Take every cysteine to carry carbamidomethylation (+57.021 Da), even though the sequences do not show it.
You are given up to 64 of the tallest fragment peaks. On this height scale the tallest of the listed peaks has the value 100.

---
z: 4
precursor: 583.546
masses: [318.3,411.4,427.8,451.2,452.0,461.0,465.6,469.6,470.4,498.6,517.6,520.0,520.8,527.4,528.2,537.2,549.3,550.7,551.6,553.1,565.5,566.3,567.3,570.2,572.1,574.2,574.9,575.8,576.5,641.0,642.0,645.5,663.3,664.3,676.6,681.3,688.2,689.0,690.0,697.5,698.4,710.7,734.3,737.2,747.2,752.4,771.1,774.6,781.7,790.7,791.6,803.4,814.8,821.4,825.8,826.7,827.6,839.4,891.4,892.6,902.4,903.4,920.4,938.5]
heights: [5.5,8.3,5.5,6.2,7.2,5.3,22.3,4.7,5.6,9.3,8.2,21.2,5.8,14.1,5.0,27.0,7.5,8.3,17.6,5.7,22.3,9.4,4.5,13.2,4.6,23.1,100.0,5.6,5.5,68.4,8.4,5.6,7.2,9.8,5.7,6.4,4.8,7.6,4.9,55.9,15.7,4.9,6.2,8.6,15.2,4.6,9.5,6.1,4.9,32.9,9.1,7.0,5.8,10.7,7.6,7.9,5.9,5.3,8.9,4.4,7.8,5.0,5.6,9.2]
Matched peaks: y5 549.3; y10^2 520.0; y12^2 +LE 641.0; y13^2 +L 697.5; y13^3 465.6; y14^2 +V 747.2; y14^3 498.6; y15^2 +S 790.7; y15^3 527.4; b6 681.3; b7 +A 752.4; b8 +S 839.4; b9 +V 938.5; b7-H2O 734.3; b8-H2O 821.4; b9-H2O 920.4; b15-H2O^2 771.1
Candidate peptides:
#1 EGHEEVASVLLEHGASHSLTTK, 0.90
Modified residues: none; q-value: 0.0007; Protein: Ankyrin-2 (CGI_10019530, K1Q086); Protein positions: 541-562; Taxon: Magallana gigas; Residues whose order the peaks leave open: E1-V6, L11-E12, H13-H17, S18-K22

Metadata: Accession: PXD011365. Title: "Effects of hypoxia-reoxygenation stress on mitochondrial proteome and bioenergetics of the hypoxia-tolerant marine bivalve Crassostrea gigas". The specimen is from Magallana gigas. Digestion protease: trypsin. Low-resolution MS/MS; allow 0.5 m/z on fragment masses.